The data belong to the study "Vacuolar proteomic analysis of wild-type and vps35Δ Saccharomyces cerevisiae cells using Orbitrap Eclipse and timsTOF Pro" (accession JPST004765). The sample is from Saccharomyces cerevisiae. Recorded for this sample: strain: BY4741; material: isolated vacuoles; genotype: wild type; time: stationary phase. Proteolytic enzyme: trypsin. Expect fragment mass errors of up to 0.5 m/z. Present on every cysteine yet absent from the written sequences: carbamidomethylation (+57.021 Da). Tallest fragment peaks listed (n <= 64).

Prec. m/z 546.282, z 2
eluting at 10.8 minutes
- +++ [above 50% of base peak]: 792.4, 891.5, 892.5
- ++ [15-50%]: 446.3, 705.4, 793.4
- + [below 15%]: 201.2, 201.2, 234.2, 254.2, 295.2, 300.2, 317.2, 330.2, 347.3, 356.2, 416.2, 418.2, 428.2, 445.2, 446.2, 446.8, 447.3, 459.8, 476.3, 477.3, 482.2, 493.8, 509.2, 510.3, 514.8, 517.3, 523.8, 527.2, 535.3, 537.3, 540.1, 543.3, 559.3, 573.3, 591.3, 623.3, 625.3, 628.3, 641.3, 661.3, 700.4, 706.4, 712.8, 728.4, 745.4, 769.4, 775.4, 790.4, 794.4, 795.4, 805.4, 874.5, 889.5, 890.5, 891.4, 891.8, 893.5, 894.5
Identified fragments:
* 234.2 = y2+
* 347.3 = y3+
* 476.3 = y4+
* 591.3 = y5+
* 705.4 = y6+
* 792.4 = y7+
* 891.5 = y8+
* 446.3 = y8++
* 201.2 = b2+
* 300.2 = b3+
* 745.4 = b7+
* 330.2 = y3-NH3+
* 874.5 = y8-NH3+
* 728.4 = b7-NH3+
* 706.4 = y6+ isotope
* 793.4 = y7+ isotope
Best candidate: SIVSNDELSK
ID confidence: 0.99
Mods: none
Calculated mass: 1090.5506 Da
Matched intensity: 64%
Bonds covered: 7 of 9
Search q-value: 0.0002
Protein: Cell wall protein ECM33 (ECM33, P38248)
Taxon: Saccharomyces cerevisiae
Precursor neutral mass: 1090.549 Da
Cleavage: one end was not made by the enzyme
Order not shown by the fragments: S1-I2, S9-K10